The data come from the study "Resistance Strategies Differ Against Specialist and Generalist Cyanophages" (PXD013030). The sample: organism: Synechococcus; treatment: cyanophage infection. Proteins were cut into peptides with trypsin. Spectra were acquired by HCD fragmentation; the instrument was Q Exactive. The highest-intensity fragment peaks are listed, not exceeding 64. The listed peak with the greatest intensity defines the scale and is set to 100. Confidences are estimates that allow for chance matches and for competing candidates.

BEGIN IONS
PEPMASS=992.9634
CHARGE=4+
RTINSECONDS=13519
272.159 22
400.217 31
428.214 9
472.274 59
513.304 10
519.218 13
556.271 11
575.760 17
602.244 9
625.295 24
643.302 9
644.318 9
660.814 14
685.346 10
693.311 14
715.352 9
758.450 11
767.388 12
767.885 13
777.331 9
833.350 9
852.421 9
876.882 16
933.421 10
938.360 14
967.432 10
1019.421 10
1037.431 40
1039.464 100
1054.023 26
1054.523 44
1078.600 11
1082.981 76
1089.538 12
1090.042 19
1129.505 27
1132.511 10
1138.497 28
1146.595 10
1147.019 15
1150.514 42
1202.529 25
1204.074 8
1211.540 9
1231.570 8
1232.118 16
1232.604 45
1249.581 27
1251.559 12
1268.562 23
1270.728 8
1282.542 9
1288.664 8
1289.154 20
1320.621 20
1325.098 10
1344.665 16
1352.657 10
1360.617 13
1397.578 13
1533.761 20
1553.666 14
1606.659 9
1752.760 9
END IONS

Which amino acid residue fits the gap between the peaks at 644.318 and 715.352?
They sit 71.034 apart, and that matches alanine (A) (residue mass 71.037).

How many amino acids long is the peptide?
Its length is 39 residues.

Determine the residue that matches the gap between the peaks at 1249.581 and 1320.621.
A gap of 71.040 fits alanine (A), residue mass 71.037.

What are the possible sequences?
AGGFDATSC[Carbamidomethyl]AVLVALDQQSPDIAQGVDEADDHAGDPLDK (highly likely, 90%)

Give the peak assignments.
428.214 is int ALDQ, 472.274 is y4, 519.218 is b6, 644.318 is y6, 693.311 is y20 3+, 715.352 is y7, 777.331 is y15 2+, 852.421 is y8, 876.882 is y17 2+, 933.421 is y18 2+, 938.360 is b10, 1019.421 is b11-H2O, 1037.431 is b11, 1039.464 is y20 2+, 1082.981 is y21 2+, 1132.511 is b12-H2O, 1138.497 is y22-NH3 2+, 1147.019 is y22 2+, 1150.514 is b12, 1202.529 is y23-NH3 2+, 1231.570 is b13-H2O, 1249.581 is b13, 1268.562 is y24 2+, 1282.542 is y12, 1320.621 is b14, 1325.098 is y25 2+, 1360.617 is y26 2+, 1397.578 is y13, 1553.666 is y15, 1752.760 is y17

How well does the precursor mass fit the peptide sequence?
The expected m/z is 992.9577, making the error +5.7 ppm.